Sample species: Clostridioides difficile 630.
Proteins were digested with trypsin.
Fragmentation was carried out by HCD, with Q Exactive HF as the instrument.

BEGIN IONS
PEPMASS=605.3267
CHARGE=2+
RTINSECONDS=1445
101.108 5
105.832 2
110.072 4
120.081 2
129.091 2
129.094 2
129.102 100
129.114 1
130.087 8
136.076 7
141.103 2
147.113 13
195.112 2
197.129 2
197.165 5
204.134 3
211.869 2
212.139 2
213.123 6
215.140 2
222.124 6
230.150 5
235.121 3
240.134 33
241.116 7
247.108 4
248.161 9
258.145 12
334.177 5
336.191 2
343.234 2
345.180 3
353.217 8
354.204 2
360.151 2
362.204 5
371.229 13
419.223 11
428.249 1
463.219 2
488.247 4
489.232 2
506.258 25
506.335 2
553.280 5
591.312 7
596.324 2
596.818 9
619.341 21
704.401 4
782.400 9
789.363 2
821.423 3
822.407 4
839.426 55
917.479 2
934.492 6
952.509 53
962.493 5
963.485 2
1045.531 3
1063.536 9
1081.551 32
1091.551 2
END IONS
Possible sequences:
- KEIGYLSGNTK - 99%
Elemental formula: C53H88N14O18 | Theoretical neutral mass: 1208.6401 Da | Intensity explained: 89% | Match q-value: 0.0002 | Precursor neutral mass: 1208.639 Da | Order not shown by the fragments: none
Fragment annotation:
101.108: a1
129.102: y1-H2O
130.087: y1-NH3
136.076: imm Y
147.113: y1
230.150: a2
240.134: b2-H2O
241.116: b2-NH3
248.161: y2
258.145: b2
334.177: internal IGY
343.234: a3
345.180: y3-NH3
353.217: b3-H2O
354.204: b3-NH3
360.151: internal SGNT
362.204: y3
371.229: b3
419.223: y4
428.249: b4
463.219: internal EIGY
488.247: y5-H2O
489.232: y5-NH3
506.258: y5
591.312: b5
596.324: parent-H2O^2
596.818: parent-NH3^2
619.341: y6
704.401: b6
782.400: y7
821.423: y8-H2O
822.407: y8-NH3
839.426: y8
934.492: y9-H2O
952.509: y9
962.493: b9
1045.531: b10-H2O
1063.536: b10
1081.551: y10